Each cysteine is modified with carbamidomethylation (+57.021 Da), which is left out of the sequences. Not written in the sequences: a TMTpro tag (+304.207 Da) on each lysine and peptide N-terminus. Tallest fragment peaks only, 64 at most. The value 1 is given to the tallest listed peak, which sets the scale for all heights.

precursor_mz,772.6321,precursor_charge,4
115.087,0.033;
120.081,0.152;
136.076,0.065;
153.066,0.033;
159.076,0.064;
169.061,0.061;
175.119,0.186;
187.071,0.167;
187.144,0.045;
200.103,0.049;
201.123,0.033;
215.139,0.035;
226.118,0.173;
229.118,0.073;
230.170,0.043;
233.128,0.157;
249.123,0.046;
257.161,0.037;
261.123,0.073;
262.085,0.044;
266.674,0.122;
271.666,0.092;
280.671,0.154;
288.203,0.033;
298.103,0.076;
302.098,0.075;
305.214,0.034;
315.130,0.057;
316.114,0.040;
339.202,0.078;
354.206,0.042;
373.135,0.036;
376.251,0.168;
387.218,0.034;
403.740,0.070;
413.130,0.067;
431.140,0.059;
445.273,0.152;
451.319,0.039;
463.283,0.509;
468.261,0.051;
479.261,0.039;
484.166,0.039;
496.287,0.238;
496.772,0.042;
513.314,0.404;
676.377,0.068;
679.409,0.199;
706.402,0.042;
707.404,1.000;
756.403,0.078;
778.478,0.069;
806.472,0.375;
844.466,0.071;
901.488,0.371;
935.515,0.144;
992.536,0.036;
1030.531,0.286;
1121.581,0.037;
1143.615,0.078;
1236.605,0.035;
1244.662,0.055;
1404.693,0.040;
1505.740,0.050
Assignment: ASPFVEGEDAQFTCTIEGAPYPQIR, probability 99%
PTMs: only the fixed ones | Intensity explained: 88% | Bonds covered: 20 of 24 | Protein: Obscurin (OBSCN, Q5VST9) | Location: 6116-6140 | Organism: Homo sapiens | Residues the ladder does not order: P3-F4, A10-F12, P22-Q23
Assignments:
115.087,0.033 (unknown);
120.081,0.152 (immonium F);
136.076,0.065 (immonium Y);
153.066,0.033 (unknown);
159.076,0.064 (int(EG-CO));
169.061,0.061 (int(EG-H2O));
175.119,0.186 (y1);
187.071,0.167 (int(EG));
187.144,0.045 (int(TI-CO));
200.103,0.049 (int(AQ));
201.123,0.033 (int(VE-CO));
215.139,0.035 (int(TI));
226.118,0.173 (int(PQ));
229.118,0.073 (int(VE));
230.170,0.043 (unknown);
233.128,0.157 (int(PY-CO));
249.123,0.046 (int(FT));
257.161,0.037 (y4(2+));
261.123,0.073 (int(PY));
262.085,0.044 (int(TC));
266.674,0.122 (unknown);
271.666,0.092 (unknown);
280.671,0.154 (unknown);
288.203,0.033 (y2);
298.103,0.076 (int(EGE-H2O));
302.098,0.075 (int(GED));
305.214,0.034 (intact tag);
315.130,0.057 (int(DAQ));
316.114,0.040 (int(EGE));
339.202,0.078 (int(PQI));
354.206,0.042 (unknown);
373.135,0.036 (int(GEDA));
376.251,0.168 (b1);
387.218,0.034 (y6(2+));
403.740,0.070 (unknown);
413.130,0.067 (unknown);
431.140,0.059 (int(EGED));
445.273,0.152 (b2-H2O);
451.319,0.039 (unknown);
463.283,0.509 (b2);
468.261,0.051 (unknown);
479.261,0.039 (unknown);
484.166,0.039 (unknown);
496.287,0.238 (y4-NH3);
496.772,0.042 (unknown);
513.314,0.404 (y4);
676.377,0.068 (y5);
679.409,0.199 (a4);
706.402,0.042 (unknown);
707.404,1.000 (b4);
756.403,0.078 (y6-NH3);
778.478,0.069 (a5);
806.472,0.375 (b5);
844.466,0.071 (y7);
901.488,0.371 (y8);
935.515,0.144 (b6);
992.536,0.036 (b7);
1030.531,0.286 (y9);
1121.581,0.037 (b8);
1143.615,0.078 (y10);
1236.605,0.035 (b9);
1244.662,0.055 (y11);
1404.693,0.040 (y12);
1505.740,0.050 (y13)

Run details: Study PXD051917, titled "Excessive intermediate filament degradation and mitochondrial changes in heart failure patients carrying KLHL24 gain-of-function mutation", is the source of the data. The origin of the sample is Homo sapiens. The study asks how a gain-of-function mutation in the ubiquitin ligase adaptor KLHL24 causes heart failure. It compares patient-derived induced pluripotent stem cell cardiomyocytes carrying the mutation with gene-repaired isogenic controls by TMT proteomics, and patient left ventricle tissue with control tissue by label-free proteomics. Cleavage enzyme: trypsin. Measured on Orbitrap Exploris 480 (HCD).